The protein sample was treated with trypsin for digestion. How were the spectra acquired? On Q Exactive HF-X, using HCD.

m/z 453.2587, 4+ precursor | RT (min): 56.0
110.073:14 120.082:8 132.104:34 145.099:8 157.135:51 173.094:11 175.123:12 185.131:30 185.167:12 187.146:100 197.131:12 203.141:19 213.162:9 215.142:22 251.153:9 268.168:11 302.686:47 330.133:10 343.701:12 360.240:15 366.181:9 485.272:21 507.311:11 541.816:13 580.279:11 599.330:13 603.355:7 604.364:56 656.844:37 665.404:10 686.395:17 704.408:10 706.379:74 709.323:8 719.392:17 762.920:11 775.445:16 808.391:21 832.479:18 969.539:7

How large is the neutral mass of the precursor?
Multiplying (m/z − 1.00728) by 4 gives a neutral mass of 1809.006 Da.

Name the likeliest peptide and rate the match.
{"LATIVDDLHLDPFGKR": "firm"}

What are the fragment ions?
[(110.073, "imm. H"), (120.082, "imm. F"), (145.099, "int(AT-CO)"), (157.135, "a2"), (173.094, "int(AT)"), (175.123, "y1"), (185.131, "b2"), (185.167, "int(IV-CO)"), (187.146, "int(TI-CO)"), (197.131, "int(TI-H2O)"), (213.162, "int(IV)"), (215.142, "int(TI)"), (251.153, "int(LH)"), (268.168, "b3-H2O"), (302.686, "y5^2"), (330.133, "int(VDD)"), (360.240, "y3"), (366.181, "int(DLH)"), (485.272, "y8^2"), (507.311, "y4"), (541.816, "y9^2"), (599.330, "y10^2"), (604.364, "y5"), (656.844, "y11^2"), (706.379, "y12^2"), (719.392, "y6"), (762.920, "y13^2"), (832.479, "y7"), (969.539, "y8")]

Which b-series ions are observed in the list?
b2.

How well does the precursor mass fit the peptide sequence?
With a calculated m/z of 453.2519, the error comes to +15.0 ppm.

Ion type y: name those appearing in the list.
y1, y3, y4, y5, y6, y7, y8, y9, y10, y11, y12 and y13.